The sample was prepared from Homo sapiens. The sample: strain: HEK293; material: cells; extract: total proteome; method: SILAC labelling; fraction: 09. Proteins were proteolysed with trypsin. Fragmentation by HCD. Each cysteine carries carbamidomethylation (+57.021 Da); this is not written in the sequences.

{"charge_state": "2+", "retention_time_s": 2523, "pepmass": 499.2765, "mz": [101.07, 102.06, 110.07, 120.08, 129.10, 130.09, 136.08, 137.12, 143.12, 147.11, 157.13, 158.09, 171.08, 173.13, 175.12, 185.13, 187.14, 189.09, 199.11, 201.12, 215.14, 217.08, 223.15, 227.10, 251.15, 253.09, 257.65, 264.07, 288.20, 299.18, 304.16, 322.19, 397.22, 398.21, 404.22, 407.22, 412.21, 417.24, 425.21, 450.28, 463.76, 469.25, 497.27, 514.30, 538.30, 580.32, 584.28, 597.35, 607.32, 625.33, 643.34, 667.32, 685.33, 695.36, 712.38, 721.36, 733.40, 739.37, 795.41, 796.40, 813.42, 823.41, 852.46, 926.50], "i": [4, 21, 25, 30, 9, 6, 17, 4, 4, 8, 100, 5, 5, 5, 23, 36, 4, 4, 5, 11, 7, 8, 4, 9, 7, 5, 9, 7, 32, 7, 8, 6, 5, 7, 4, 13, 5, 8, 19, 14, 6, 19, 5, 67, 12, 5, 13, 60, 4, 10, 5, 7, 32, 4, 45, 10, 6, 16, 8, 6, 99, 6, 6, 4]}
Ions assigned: 147.11 y1 | 450.28 y3 | 597.35 y4 | 299.18 y4²⁺ | 712.38 y5 | 813.42 y6 | 407.22 y6²⁺ | 926.50 y7 | 463.76 y7²⁺ | 185.13 b2 | 129.10 y1-H2O | 130.09 y1-NH3 | 580.32 y4-NH3 | 795.41 y6-H2O | 796.40 y6-NH3 | 398.21 y6-H2O²⁺ | 157.13 a2 | 187.14 internal LT-CO | 189.09 internal TD-CO | 215.14 internal LT | 217.08 internal TD | 120.08 imm(F)
Proposed peptides: {"ALTDFFRK": "99%"}
Calculated mass: 996.5393 Da | Share of listed intensity explained: 50% | Bond coverage: 6 of 7 | Protein: Grancalcin (GCA, P28676) | Species: Homo sapiens | Measured neutral mass: 996.538 Da | Order not shown by the fragments: F6-R7